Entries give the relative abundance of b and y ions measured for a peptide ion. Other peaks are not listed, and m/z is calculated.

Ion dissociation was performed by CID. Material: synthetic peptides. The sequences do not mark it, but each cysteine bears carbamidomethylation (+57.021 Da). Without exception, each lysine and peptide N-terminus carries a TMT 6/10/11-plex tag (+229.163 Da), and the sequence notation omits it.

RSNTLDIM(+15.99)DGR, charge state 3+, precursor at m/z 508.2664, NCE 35
232.140 513 y2
401.243 27 b5++
458.756 702 b6++
494.203 54 y4
515.298 54 b7++
588.816 27 b8++
607.287 108 y5
646.329 999 b9++
722.314 27 y6

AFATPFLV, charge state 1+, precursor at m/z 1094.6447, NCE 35
448.276 300 b2
475.292 40 y4
519.313 410 b3
576.339 210 y5
620.361 999 b4
864.482 160 b6
977.566 210 b7

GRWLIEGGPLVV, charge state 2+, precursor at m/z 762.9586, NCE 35
427.292 10 y4
443.293 10 b2
492.795 140 b6++
521.306 10 b7++
541.334 20 y6
549.817 40 b8++
598.343 180 b9++
654.885 969 b10++
704.419 999 b11++
742.456 30 b4
855.540 50 b5
984.583 70 b6
1041.604 20 b7
1082.625 20 y10
1098.626 50 b8
1308.763 40 b10

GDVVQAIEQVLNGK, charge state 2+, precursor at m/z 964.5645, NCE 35
287.192 40 b1
376.276 180 y1
402.219 999 b2
433.297 649 y2
501.287 559 b3
508.801 90 y7++
547.340 410 y3
565.343 30 y8++
600.355 569 b4
660.424 519 y4
728.414 809 b5
759.493 330 y5
763.959 20 y12++
799.451 859 b6
821.472 20 y13++
887.551 380 y6
912.535 669 b7
1016.594 529 y7
1041.578 470 b8
1129.678 380 y8
1169.636 370 b9
1200.715 390 y9
1268.705 360 b10
1328.774 240 y10
1381.789 200 b11
1427.842 140 y11
1495.832 80 b12
1526.910 140 y12
1552.853 50 b13
1641.937 10 y13

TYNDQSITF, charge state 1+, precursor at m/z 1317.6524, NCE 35
494.281 40 b2
608.324 90 b3
723.351 999 b4
851.410 320 b5
938.442 659 b6
1051.526 749 b7
1152.573 490 b8

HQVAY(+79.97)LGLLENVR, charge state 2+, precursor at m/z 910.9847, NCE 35
274.187 80 y2
367.229 500 b1
372.224 10 y6++
388.230 310 y3
400.735 90 y7++
457.277 130 y8++
495.288 749 b2
511.257 110 b6++
517.273 330 y4
539.768 380 b7++
594.356 809 b3
596.310 270 b8++
614.310 40 y10++
630.357 500 y5
652.852 90 b9++
665.393 599 b4
717.373 210 b10++
727.874 90 y12++
743.441 260 y6
774.395 180 b11++
800.462 759 y7
823.929 300 b12++
913.547 160 y8
1021.507 400 b6
1078.528 340 b7
1156.576 380 y9
1191.612 539 b8
1227.613 999 y10
1304.697 450 b9
1326.682 849 y11
1433.739 360 b10
1454.740 60 y12
1547.782 110 b11
1646.850 370 b12